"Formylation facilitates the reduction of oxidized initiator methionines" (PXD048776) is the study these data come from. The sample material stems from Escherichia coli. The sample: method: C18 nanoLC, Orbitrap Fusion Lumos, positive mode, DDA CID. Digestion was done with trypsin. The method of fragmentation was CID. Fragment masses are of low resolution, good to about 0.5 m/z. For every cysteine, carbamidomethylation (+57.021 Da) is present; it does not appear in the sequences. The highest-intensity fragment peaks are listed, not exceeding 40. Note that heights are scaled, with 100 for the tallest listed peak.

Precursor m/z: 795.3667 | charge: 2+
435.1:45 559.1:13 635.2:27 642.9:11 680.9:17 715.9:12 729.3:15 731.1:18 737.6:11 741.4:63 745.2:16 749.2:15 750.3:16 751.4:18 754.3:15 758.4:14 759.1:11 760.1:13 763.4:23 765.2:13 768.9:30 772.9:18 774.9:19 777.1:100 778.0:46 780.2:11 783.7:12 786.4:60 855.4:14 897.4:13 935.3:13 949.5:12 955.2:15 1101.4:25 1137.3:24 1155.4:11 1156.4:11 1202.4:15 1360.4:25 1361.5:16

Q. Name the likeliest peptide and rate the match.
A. TQGTTGM[Oxidation]FDSLPYR
How sure: 0.99

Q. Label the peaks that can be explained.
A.
* 786.4 = parent-H2O++
* 435.1 = y3+
* 635.2 = y5+
* 1101.4 = y9+
* 1360.4 = y12+
* 1137.3 = b11-H2O+
* 680.9 = y12++
* 750.3 = y6+
* 1361.5 = y12+ isotope
* 955.2 = b9+
* 1202.4 = y10+
* 897.4 = y7+
* 1155.4 = b11+

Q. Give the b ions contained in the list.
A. b9 and b11.

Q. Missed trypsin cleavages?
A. No site was missed.

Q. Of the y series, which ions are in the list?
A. y3, y5, y6, y7, y9, y10 and y12.